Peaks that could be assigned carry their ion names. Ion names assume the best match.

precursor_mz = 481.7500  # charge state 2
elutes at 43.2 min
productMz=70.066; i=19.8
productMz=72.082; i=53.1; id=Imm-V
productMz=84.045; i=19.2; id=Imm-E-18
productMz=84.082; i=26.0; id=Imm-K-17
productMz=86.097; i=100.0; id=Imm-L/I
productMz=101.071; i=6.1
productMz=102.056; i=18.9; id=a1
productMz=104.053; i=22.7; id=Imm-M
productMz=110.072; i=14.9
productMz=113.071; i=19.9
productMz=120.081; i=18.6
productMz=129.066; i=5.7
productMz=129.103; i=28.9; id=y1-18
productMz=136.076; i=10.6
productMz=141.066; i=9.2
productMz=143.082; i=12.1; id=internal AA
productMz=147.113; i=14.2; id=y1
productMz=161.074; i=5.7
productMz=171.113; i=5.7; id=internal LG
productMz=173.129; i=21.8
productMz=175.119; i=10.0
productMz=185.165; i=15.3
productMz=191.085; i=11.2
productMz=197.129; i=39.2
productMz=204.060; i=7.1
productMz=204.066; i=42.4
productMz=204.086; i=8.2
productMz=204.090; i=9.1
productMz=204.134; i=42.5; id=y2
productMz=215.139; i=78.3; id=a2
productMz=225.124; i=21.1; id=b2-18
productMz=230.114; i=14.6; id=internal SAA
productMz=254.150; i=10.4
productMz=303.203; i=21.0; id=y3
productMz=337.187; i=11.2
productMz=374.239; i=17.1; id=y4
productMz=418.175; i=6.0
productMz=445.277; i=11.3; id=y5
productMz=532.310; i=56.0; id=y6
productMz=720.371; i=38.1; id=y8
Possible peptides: {"ELGMSAAVGK": 0.90}
Mods: none | Calculated mass: 961.4903 Da | Bonds covered: 7 of 9 | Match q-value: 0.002 | Order taken from the database: E1-L2, G3-M4

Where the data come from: Digested with trypsin. The experiment used Q Exactive as its mass spectrometer.